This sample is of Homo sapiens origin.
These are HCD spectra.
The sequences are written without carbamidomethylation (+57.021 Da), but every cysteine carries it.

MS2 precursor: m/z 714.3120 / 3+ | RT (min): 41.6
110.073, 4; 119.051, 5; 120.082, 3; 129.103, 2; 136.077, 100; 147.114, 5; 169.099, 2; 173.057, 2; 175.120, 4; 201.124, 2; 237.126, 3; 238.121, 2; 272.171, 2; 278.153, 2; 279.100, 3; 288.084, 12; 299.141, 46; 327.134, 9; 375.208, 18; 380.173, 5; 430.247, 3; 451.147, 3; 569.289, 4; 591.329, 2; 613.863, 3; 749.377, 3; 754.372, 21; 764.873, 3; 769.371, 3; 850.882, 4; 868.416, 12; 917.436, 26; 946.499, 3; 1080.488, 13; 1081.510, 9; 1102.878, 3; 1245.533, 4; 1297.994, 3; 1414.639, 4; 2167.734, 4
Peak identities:
  147.11 y(1) +K
  278.15 y(2) +M
  375.21 y(3) +P
  569.29 y(5) +GH
  754.37 y(7) +GQ
  917.44 y(8) +Y
  1080.49 y(9) +Y
  1414.64 y(12) +GNY
  327.13 b(2) +YY
  129.10 y(1)-18
  299.14 a(2)
  173.06 DG internal
  279.10 YD internal
  288.08 DGD internal
  380.17 GQGH internal
  451.15 YDGD internal
  110.07 imm. H
  136.08 imm. Y
Rank 1: YYDGDIGNYYYGQGHPMK
Confidence: 99%
Modifications: none
Formula: C98H129N23O30S
Error: +6.8 ppm
Explained intensity: 77%
Bonds covered: 9 of 17
Protein match: Histone deacetylase 2 (HDAC2, Q92769)
Residues: 15-32
Observed mass: 2139.914 Da
Order not fixed by the main ion series: D3-I6, G7-Y9, G12-Q13, G14-H15